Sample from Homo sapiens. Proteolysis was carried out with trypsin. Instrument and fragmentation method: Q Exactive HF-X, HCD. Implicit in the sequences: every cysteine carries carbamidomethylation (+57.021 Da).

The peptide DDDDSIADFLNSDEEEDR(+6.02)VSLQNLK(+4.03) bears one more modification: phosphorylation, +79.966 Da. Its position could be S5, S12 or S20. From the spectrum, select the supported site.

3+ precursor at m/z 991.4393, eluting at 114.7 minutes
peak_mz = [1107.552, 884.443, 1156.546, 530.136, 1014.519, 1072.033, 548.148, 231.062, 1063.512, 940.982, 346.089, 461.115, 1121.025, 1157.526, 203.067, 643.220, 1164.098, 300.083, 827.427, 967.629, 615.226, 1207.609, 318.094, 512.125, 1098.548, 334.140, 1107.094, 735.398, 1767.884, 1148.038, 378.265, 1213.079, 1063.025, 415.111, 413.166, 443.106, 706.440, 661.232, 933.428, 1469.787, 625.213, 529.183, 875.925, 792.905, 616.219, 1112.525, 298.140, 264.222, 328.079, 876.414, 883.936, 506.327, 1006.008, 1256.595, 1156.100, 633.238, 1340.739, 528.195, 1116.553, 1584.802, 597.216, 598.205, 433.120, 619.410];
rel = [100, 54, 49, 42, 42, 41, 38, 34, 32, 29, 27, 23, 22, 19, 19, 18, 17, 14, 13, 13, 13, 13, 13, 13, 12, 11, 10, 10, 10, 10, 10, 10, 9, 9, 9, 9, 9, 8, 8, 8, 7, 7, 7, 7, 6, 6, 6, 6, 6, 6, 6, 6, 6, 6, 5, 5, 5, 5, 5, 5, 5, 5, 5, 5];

Localized to S12: DDDDSIADFLNS(+79.97)DEEEDR(+6.02)VSLQNLK(+4.03). Modification at S12 explains b5 at 548.148, y17++ at 1063.512 and y19++ at 1156.546; modification at S5 does not. The evidence from y6 at 706.440, y12++ at 735.398 and y8 at 967.629 fits S12 and not S20.

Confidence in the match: secure
Fragment matches:
  1107.552 y19-H3PO4++
  884.443 y15-H3PO4++
  1156.546 y19++
  530.136 b5-H2O
  1014.519 y17-H3PO4++
  1072.033 y18-H3PO4++
  548.148 b5
  231.062 b2
  1063.512 y17++
  940.982 y16-H3PO4++
  346.089 b3
  461.115 b4
  1121.025 y18++
  203.067 a2
  643.220 b6-H2O
  1164.098 y20-H3PO4++
  827.427 y14-H3PO4++
  967.629 y8
  1207.609 y21-H3PO4++
  318.094 a3
  334.140 internal-ADF
  735.398 y12++
  1767.884 y15-H3PO4
  1148.038 y19-NH3++
  378.265 y3
  1213.079 y20++
  443.106 b4-H2O
  706.440 y6
  661.232 b6
  933.428 y15++
  1469.787 y12
  792.905 y13++
  264.222 y2
  328.079 b3-H2O
  876.414 y14++
  506.327 y4
  1256.595 y21++
  633.238 a6
  1340.739 y11
  1584.802 y13
  433.120 a4
  619.410 y5